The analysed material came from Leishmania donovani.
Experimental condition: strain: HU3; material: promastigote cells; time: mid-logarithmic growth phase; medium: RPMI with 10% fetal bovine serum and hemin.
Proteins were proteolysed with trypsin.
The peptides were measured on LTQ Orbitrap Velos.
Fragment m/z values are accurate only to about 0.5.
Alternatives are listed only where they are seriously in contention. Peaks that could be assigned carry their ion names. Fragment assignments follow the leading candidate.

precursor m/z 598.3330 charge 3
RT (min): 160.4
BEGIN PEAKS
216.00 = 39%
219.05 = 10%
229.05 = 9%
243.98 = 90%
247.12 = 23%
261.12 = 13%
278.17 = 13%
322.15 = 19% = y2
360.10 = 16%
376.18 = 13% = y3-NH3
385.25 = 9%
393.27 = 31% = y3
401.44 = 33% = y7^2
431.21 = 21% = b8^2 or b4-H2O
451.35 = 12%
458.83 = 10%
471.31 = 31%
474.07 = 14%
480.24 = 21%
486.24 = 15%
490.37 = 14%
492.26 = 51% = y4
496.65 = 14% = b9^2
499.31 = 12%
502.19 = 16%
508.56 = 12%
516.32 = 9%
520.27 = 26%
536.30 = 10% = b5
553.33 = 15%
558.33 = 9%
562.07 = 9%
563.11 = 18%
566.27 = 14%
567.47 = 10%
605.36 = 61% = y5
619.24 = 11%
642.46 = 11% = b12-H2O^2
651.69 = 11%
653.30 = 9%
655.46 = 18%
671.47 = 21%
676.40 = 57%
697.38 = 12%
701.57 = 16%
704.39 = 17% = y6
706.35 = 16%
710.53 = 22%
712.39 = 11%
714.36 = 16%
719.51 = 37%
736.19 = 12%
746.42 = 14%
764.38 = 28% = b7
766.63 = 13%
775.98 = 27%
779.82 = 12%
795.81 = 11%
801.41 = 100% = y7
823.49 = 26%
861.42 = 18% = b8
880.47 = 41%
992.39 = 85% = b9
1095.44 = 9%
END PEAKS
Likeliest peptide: TIHPSDLPMPVIVAFR (firm, 99%)
Modified residues: none | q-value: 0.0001 | Order taken from the database: T1-S5, D6-L7, F15-R16